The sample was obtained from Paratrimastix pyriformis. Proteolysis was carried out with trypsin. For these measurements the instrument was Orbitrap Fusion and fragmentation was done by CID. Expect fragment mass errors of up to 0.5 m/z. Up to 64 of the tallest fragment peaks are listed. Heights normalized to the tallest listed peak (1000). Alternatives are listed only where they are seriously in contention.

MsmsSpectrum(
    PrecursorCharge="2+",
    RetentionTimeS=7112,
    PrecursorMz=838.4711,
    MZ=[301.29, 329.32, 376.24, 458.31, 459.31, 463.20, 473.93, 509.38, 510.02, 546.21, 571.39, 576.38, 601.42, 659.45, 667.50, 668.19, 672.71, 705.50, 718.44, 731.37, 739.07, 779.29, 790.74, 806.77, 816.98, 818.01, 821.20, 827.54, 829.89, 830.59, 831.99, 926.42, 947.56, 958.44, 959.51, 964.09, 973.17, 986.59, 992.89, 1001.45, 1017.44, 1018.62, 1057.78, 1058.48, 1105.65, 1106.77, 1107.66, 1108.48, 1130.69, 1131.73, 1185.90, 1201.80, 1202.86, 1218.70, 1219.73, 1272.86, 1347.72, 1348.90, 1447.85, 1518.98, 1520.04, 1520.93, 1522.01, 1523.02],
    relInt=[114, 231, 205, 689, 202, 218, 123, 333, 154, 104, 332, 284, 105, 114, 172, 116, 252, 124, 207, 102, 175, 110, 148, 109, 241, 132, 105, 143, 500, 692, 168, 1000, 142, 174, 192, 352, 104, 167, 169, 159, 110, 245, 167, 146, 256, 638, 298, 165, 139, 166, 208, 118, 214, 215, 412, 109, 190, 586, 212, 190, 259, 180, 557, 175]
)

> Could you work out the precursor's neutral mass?
Multiplying (m/z − 1.00728) by 2 gives a neutral mass of 1674.928 Da.

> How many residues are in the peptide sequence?
Its length is 14 residues.

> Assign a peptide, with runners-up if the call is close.
(tmt)-VEIFNNALAATAGR
Certainty: 99%

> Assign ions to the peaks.
546.21 y6; 659.45 y7; 958.44 y10; 1105.65 y11; 1218.70 y12; 1347.72 y13; 329.32 b1; 458.31 b2; 571.39 b3; 718.44 b4; 1017.44 b7; 1130.69 b8; 1201.80 b9; 1272.86 b10; 301.29 a1; 829.89 precursor-H2O 2+; 459.31 b2 iso1

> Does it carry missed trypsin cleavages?
The peptide contains none.

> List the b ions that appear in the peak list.
b1, b2, b3, b4, b7, b8, b9 and b10.

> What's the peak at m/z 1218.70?
The signal at m/z 1218.70 corresponds to y12, namely the last 12 residues (IFNNALAATAGR), charge 1+.